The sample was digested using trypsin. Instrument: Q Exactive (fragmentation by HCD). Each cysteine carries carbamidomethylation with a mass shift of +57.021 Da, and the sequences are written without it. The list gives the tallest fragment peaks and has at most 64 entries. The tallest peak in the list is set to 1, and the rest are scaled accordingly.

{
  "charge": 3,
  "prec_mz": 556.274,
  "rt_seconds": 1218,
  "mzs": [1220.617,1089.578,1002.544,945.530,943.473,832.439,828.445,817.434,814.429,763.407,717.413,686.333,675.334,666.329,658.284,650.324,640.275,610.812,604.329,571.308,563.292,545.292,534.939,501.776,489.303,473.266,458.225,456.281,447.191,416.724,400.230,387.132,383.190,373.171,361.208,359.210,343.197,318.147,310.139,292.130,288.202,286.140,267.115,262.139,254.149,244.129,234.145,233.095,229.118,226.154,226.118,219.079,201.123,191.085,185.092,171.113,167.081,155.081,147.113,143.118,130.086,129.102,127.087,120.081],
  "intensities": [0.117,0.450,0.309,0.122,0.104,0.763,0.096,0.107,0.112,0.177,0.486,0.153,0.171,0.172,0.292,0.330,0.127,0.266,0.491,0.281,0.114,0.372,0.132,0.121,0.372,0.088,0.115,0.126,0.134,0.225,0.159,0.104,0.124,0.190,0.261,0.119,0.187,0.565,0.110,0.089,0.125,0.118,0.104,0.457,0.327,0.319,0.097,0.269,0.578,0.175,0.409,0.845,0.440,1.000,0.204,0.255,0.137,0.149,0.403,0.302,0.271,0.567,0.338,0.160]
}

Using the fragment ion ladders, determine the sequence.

From precursor m/z 556.274 and charge 3+, the neutral mass comes to 1665.800 Da.

In the y series, reading runs from the C-terminus and begins at water plus a proton (19.018):
y1 147.113: +128.095 = K
y2 262.139: +115.026 = D
y3 361.208: +99.069 = V
y4 489.303: +128.095 = K
y5 604.329: +115.026 = D
y6 717.413: +113.084 = L/I
y7 832.439: +115.026 = D
y8 945.530: +113.091 = L/I
y9 1002.544: +57.014 = G
y10 1089.578: +87.034 = S
y11 1220.617: +131.039 = M
From the last y ion to the whole peptide (MH+): 446.19 = a gap (residues unknown)

b ladder, read from the N-terminal end, beginning with a proton (1.007):
b2 219.079: +218.072 = a mass that would fit A + M(+15.99), or M + S
b3 318.147: +99.068 = V
b4 447.191: +129.044 = E

These steps get as far as (218.072 Da)VEMSGLDLDKVDK, leaving the gaps open. L stands for leucine or isoleucine, which have the same mass.

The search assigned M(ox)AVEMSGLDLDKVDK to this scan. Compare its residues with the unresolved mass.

The gap of 218.072 is M(ox)A, calculated 218.073.
Total: 1665.795 Da calculated, 1665.800 Da from the precursor.

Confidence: confident
Identified fragments: 129.102 (y1-H2O), 130.086 (y1-NH3), 143.118 (int(AV-CO)), 147.113 (y1), 155.081 (b2-CH4SO), 171.113 (int(AV)), 191.085 (a2), 201.123 (int(VE-CO)), 219.079 (b2), 229.118 (int(VE)), 244.129 (y2-H2O), 254.149 (b3-CH4SO), 262.139 (y2), 286.140 (int(GLD)), 318.147 (b3), 343.197 (y3-H2O), 359.210 (y6++), 361.208 (y3), 373.171 (int(SGLD)), 383.190 (b4-CH4SO), 416.724 (y7++), 447.191 (b4), 456.281 (int(LDKV)), 458.225 (int(DKVD)), 473.266 (y8++), 489.303 (y4), 501.776 (y9++), 534.939 (precursor-CH4SO+++), 545.292 (y10++), 604.329 (y5), 610.812 (y11++), 658.284 (b7-CH4SO), 666.329 (y12-H2O++), 675.334 (y12++), 717.413 (y6), 814.429 (y7-H2O), 832.439 (y7), 945.530 (y8), 1002.544 (y9), 1089.578 (y10), 1220.617 (y11)